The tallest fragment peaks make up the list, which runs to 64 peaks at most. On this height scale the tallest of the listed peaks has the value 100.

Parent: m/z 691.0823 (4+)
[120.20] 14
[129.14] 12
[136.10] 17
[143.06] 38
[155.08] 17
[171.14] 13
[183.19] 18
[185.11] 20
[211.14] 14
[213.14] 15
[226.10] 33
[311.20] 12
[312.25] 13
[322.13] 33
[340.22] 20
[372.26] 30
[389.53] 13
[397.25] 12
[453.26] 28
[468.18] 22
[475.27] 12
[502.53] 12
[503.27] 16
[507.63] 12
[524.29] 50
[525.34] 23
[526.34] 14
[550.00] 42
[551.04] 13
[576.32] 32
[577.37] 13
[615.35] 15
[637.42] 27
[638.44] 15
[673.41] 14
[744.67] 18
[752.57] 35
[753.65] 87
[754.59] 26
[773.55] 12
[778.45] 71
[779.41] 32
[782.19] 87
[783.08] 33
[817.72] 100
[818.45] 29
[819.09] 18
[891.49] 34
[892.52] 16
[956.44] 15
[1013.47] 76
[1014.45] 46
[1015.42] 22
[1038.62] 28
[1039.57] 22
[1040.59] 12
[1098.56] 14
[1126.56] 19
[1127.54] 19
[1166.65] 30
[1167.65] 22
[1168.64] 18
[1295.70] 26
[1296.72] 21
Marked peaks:
y15^2	817.72
y14^2	782.19
y13^2	753.65
y7	778.45
b5	524.29
y8	891.49
b3	322.13
y5	576.32
y7+i	779.41
y10	1166.65
y3	372.26
b4	453.26
y9	1038.62
b6	637.42
y11	1295.70
b5+i	525.34
y10+i	1167.65
y9+i	1039.57
y11+i	1296.72
b2	185.11
y8+i	892.52
b6+i	638.44
y6-18	673.41
F immonium	120.20
y5+i	577.37
y1-18	129.14
y4	475.27
Leading candidate: AIHMALDCCGIAGPLEQFISDTCPKK (secure)
PTMs: none | Chemical formula: C119H193N31O36S4 | Explained intensity: 53% | Backbone bonds with an ion: 16 of 25 | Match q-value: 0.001 | Source protein: CD9 antigen (Cd9, P40240) | Protein's organism: Mus musculus

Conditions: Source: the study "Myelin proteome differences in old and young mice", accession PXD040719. The sample was obtained from Mus musculus. Sample conditions: strain: C57BL/6J; material: sciatic nerve myelin fraction (pooled nerves); extract: myelin isolated by sucrose gradient ultracentrifugation. Proteins were digested with trypsin. Acquisition: HCD on Orbitrap Fusion Lumos. The fragment scans are low resolution (about ±0.5 m/z).